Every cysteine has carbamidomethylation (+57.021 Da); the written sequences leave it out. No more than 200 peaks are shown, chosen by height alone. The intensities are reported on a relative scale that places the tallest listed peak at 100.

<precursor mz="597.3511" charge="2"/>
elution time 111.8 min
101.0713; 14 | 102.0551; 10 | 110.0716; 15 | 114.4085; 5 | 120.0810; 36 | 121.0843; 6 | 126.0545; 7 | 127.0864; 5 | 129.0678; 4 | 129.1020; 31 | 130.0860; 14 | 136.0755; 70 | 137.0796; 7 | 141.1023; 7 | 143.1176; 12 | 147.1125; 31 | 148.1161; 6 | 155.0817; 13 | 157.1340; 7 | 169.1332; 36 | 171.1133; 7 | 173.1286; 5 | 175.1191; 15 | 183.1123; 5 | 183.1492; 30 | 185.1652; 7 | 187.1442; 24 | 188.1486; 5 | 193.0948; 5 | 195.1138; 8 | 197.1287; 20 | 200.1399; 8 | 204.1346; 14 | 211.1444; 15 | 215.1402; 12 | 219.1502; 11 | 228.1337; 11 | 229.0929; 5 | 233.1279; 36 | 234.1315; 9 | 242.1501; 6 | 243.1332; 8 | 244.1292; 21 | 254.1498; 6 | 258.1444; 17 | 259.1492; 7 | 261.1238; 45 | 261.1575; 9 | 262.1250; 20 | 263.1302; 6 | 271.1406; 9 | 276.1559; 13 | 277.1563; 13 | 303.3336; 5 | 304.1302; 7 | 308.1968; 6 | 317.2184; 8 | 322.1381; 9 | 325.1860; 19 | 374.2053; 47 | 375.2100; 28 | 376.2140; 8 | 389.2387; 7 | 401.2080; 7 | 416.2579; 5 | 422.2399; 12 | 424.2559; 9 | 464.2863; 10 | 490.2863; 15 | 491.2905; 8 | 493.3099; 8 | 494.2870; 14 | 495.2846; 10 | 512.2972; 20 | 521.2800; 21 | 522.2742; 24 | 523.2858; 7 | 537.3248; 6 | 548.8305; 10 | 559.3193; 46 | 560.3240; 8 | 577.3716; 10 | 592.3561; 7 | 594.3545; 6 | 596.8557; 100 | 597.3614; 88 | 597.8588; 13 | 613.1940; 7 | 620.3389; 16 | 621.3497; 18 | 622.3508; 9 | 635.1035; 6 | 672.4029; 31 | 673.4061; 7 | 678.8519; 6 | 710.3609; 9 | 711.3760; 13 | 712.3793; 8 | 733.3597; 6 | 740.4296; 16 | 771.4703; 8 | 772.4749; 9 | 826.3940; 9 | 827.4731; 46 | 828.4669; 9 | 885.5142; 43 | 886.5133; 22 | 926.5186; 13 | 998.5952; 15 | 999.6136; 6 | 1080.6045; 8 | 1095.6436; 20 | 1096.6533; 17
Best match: LGPVSYLFLGK (confident)
Mods: none; Formula: C59H92N12O14; Theoretical neutral mass: 1192.6856 Da; Precursor mass error: +1.7 ppm; Share of listed intensity explained: 20%; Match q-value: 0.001; Precursor neutral mass: 1192.688 Da; Order taken from the database: P3-V4
Peaks accounted for: 120.0810 Imm-F, 121.0843 Imm-F+i, 129.1020 y1-H2O, 130.0860 y1-NH3, 136.0755 Imm-Y, 137.0796 Imm-Y+i, 143.1176 a2, 147.1125 y1, 148.1161 y1+i, 171.1133 b2, 204.1346 y2, 254.1498 int. GPV, 317.2184 y3, 464.2863 y4, 512.2972 y9²⁺, 577.3716 y5, 740.4296 y6, 827.4731 y7, 1080.6045 y10

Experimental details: enzyme=trypsin. The experiment used HCD for fragmentation.